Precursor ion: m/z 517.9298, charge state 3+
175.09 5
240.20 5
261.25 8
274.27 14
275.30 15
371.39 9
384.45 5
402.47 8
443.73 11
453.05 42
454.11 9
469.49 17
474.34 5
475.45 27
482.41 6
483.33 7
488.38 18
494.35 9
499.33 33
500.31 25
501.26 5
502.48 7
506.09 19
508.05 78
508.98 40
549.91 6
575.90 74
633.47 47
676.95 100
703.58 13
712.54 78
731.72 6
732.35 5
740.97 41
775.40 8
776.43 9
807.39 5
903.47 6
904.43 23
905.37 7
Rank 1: AGASDPSDATKPHVAK
ID confidence: 99%
Chemical formula: C65H106N20O24; Calculated monoisotopic mass: 1550.7689 Da; Error: -0.8 ppm; Cleavages seen: 7 of 15; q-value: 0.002; Measured neutral mass: 1550.768 Da; Order not shown by the fragments: S7-P12, H13-K16
Identified fragments: 469.49 is b15+++ or y14-H2O+++, 475.45 is y14+++ or y9-NH3++, 494.35 is y15+++, 499.33 is b6+, 549.91 is b12++, 575.90 is y11++, 633.47 is y12++, 676.95 is y13++, 703.58 is b15++ or y14-H2O++, 712.54 is y14++, 740.97 is y15++

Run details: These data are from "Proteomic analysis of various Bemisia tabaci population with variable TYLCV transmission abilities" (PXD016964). The origin of the sample is Bemisia tabaci. Recorded for this sample: material: whole adult insects; medium: cotton seedlings. enzyme=trypsin. Acquired on LTQ Orbitrap Velos. Fragment tolerance: 0.5 m/z.